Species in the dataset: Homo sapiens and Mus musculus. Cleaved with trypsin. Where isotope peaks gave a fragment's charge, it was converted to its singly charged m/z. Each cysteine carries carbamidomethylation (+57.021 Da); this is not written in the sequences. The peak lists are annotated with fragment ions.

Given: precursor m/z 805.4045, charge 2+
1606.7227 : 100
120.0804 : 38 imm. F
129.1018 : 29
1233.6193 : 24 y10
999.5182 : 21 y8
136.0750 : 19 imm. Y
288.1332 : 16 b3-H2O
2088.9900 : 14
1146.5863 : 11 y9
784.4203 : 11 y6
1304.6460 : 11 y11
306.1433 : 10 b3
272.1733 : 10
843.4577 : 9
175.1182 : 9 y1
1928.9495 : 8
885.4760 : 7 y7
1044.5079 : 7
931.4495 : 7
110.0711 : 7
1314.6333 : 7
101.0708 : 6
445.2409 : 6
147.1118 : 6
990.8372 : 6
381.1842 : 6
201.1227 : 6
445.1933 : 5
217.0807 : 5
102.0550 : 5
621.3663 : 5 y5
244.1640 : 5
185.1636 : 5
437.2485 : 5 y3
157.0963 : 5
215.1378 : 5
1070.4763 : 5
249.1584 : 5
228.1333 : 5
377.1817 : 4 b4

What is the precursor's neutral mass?
M = (m/z − 1.00728) × 2 = 1608.794 Da.

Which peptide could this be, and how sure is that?
ASFASFNTYALYVR [high]

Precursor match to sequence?
Taking 805.4041 as the calculated m/z, the error equals +0.5 ppm.